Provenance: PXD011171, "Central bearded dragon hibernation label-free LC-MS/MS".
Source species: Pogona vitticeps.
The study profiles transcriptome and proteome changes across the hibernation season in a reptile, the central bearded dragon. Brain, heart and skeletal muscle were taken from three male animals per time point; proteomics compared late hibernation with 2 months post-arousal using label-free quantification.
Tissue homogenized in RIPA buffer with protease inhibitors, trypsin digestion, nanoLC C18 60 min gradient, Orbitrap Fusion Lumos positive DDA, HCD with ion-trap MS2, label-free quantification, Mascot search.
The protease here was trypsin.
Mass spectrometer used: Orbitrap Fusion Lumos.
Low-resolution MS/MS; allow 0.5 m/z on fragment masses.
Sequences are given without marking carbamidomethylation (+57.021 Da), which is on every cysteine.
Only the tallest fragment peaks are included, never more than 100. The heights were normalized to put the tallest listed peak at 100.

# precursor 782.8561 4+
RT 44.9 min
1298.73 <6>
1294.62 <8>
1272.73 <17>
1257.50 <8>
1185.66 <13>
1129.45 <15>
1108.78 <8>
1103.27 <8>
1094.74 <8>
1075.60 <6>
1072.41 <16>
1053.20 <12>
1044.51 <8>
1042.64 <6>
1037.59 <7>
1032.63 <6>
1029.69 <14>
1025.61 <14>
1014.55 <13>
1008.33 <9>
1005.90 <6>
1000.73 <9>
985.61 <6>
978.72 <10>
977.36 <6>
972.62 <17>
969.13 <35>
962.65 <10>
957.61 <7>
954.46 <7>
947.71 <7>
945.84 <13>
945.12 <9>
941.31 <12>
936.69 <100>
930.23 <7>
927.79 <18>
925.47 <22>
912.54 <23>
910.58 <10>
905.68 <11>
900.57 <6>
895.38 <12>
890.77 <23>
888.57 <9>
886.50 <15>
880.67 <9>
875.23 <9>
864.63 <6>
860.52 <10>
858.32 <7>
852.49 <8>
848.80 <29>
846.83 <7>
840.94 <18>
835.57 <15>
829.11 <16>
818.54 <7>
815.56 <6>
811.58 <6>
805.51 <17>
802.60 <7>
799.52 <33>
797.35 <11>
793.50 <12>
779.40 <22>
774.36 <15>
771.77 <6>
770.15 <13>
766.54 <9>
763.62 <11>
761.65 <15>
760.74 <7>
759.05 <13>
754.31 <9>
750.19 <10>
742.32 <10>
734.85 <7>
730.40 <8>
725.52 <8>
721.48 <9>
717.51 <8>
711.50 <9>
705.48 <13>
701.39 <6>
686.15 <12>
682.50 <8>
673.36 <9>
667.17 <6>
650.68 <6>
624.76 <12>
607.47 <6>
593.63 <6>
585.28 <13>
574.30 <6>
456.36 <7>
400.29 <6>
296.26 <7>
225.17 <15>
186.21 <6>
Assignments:
y6	742.32
y7 +G	799.52
y7^2	400.29
y8 +L	912.54
y9 +L	1025.61
y10 +C	1185.66
y11 +I	1298.73
y17^2	936.69
y18^2 +K	1000.73
y23^2	1272.73
y26^3 +ACE	969.13
b2 +SH	225.17
b3 +A	296.26
b5 +CE	585.28
b7 +PD	797.35
b8 +Q	925.47
b9 +F	1072.41
b10 +G	1129.45
b11 +K	1257.50
b14^2 +PGG	734.85
b16^2 +CS	858.32
b18^2 +DI	972.62
b24^2	1294.62
Proposed sequence: SHACEPDQFGKPGGCSDICLLGNSHKTR
Conf.: 99%
PTMs: only the fixed ones
Chemical formula: C128H202N42O44S3
Calculated monoisotopic mass: 3127.4022 Da
Backbone bonds with an ion: 17 of 27
Observed mass: 3127.395 Da